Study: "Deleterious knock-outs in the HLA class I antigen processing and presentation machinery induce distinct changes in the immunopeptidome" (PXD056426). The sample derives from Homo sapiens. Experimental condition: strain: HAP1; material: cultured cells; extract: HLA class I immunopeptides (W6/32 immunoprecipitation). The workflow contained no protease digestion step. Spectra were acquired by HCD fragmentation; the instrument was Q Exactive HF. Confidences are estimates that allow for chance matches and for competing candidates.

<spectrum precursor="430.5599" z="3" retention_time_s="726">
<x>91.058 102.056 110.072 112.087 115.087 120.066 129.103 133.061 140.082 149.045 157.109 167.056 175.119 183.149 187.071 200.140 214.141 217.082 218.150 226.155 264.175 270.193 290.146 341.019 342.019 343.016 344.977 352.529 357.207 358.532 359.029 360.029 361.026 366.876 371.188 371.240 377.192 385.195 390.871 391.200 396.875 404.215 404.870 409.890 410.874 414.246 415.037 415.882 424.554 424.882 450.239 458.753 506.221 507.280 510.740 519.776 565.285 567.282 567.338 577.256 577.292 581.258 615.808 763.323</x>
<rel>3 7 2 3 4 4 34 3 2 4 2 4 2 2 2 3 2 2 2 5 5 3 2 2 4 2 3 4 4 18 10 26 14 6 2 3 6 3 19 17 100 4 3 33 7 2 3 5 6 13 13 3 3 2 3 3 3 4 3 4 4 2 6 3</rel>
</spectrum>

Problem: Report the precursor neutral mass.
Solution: It is 1288.658 Da, since (m/z − 1.00728) × 3 gives that value.

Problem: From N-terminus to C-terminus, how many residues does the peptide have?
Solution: The peptide has 11 residues.

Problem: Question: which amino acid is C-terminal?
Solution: Threonine, T.

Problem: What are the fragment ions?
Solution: [(120.066, "y1 +T"), (506.221, "y4 +DRD"), (577.256, "y5 +A"), (763.323, "y7 +GE"), (510.740, "y9 2+ +TR"), (567.282, "y10 2+ +L"), (270.193, "b2 +RL"), (371.240, "b3 +T"), (264.175, "b4 2+ +R"), (357.207, "b6 2+ +GE"), (450.239, "b8 2+ +AD"), (102.056, "y1-H2O"), (217.082, "y2-H2O"), (567.338, "b5-NH3"), (519.776, "b9-NH3 2+"), (577.292, "b10-NH3 2+"), (424.554, "precursor-H2O 3+"), (424.882, "precursor-NH3 3+"), (112.087, "Imm-R-NH3")]

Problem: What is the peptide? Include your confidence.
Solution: RLTRGEADRDT 99%